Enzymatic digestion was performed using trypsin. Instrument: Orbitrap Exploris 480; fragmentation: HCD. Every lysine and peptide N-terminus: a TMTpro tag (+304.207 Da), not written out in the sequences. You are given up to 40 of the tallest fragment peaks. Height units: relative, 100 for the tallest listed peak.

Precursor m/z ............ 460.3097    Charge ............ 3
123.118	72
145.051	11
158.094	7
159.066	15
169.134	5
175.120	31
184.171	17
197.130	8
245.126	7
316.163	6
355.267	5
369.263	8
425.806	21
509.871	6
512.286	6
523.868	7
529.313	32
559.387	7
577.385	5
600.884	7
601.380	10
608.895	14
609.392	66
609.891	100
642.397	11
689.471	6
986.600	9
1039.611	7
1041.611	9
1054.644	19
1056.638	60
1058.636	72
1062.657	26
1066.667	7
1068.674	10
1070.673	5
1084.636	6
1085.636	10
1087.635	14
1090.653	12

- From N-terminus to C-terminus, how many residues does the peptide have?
  7 residues in total.

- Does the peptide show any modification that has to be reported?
  Nope.

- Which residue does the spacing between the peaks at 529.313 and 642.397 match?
  The interval measures 113.084 and matches leucine or isoleucine (L/I), residue mass 113.084.

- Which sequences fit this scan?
  1. KIPVASR (secure, 99%)

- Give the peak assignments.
  y1 = 175.12, y5 = 529.31, y6 = 642.40, b1++ = 369.26, b2++ = 425.81, b4++ = 523.87, b5++ = 559.39, y1-NH3 = 158.09, y2-NH3 = 245.13, y3-NH3 = 316.16, y5-NH3 = 512.29

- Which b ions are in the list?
  b1, b2, b4 and b5.

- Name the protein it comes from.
  SURP and G-patch domain-containing protein 2 (Sugp2, Q8CH09), residues 244 to 250.

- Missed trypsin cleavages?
  1 left uncut: after K1.